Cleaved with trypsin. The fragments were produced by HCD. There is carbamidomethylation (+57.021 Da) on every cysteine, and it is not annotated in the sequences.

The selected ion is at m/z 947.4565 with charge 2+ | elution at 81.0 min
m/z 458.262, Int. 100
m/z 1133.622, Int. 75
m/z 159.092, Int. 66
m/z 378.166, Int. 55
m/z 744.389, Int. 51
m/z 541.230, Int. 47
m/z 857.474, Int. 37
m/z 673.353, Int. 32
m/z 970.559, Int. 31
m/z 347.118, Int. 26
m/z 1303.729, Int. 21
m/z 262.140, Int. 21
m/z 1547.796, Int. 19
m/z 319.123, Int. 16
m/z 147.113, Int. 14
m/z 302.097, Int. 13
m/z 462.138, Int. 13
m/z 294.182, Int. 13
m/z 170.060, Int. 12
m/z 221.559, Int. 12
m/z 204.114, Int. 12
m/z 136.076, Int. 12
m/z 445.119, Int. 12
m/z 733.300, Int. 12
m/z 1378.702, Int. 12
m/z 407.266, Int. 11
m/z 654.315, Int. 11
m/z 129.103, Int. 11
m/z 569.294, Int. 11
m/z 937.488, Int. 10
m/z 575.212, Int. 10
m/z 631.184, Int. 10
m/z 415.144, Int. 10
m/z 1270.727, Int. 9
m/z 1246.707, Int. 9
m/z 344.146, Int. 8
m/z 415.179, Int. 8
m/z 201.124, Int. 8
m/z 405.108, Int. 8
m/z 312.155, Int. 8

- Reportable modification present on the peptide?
  No reportable modification.

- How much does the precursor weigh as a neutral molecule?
  Result 1892.898 Da; calc: (m/z − 1.00728) × 2.

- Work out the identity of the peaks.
  y1 +K: 147.113
y2 +D: 262.140
y4 +PV: 458.262
y6 +SQ: 673.353
y7 +A: 744.389
y8 +L: 857.474
y9 +L: 970.559
y10 +Y: 1133.622
y11 +I: 1246.707
y12 +G: 1303.729
y14 +DE: 1547.796
b2 +WC: 347.118
y1-18: 129.103
y5-17: 569.294
a2: 319.123
internal DEG: 302.097
internal PVD: 312.155
internal CDE: 405.108
immonium Y: 136.076
immonium W: 159.092

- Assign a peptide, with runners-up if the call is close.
  WCDEGIYLLASQPVDK [99%]

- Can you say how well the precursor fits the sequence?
  Expected m/z 947.4562; deviation +0.3 ppm.

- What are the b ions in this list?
  b2.

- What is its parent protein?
  Guanine nucleotide exchange factor DBS (MCF2L, O15068), residues 470 to 485.

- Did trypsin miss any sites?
  No.